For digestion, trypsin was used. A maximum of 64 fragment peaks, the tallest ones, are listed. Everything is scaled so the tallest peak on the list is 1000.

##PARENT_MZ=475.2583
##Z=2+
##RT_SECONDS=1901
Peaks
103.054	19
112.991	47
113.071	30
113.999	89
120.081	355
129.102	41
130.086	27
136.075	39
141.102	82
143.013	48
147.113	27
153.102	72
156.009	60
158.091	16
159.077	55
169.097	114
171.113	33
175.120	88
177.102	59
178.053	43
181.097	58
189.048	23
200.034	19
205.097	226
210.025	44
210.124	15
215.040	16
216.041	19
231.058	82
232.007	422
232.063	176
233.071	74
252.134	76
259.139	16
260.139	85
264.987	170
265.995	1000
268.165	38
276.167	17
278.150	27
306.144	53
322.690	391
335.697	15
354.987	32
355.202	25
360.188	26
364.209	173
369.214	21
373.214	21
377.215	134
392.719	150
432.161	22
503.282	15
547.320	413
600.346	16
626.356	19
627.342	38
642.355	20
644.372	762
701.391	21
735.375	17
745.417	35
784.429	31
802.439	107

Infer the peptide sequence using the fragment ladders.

A neutral mass of 948.502 Da follows from the precursor at m/z 475.2583 with charge 2+.

The y series is read from the C-terminus and starts from water plus a proton (19.018):
y1 175.120: +156.102 = R
y2 276.167: +101.047 = T
y3 377.215: +101.048 = T
y5 547.320: +170.105 = a gap that could be A + V, or G + L/I
y6 644.372: +97.052 = P
y7 745.417: +101.045 = T
y8 802.439: +57.022 = G
The last y ion falls 147.07 short of MH+, which corresponds to F

b series, reading in from the N-terminus, initial value a proton (1.007):
b2 205.097: +204.090 = a gap that could be F + G
b3 306.144: +101.047 = T

These singly charged ions give only part of the sequence: FGTP{170.105}TTR.

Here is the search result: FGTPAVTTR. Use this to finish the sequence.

Gap 170.105 -> AV (170.106)
The peptide's calculated mass is 948.503 Da.

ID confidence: almost certain
Assignments:
y_1 +R	175.120
y_2 +T	276.167
y_3 +T	377.215
y_5 +AV	547.320
y_6 +P	644.372
y_6^2	322.690
y_7 +T	745.417
y_7^2	373.214
y_8 +G	802.439
b_2 +FG	205.097
b_3 +T	306.144
y_1-NH3	158.091
y_2-NH3	259.139
y_3-NH3	360.188
y_6-H2O	626.356
y_6-NH3	627.342
y_7-H2O^2	364.209
y_8-H2O	784.429
y_8-H2O^2	392.719
a_2	177.102
a_3	278.150
internal-PA-CO	141.102
internal-GT	159.077
internal-PA	169.097
internal-AV	171.113
internal-PAV	268.165
internal-TPAV	369.214
immonium F	120.081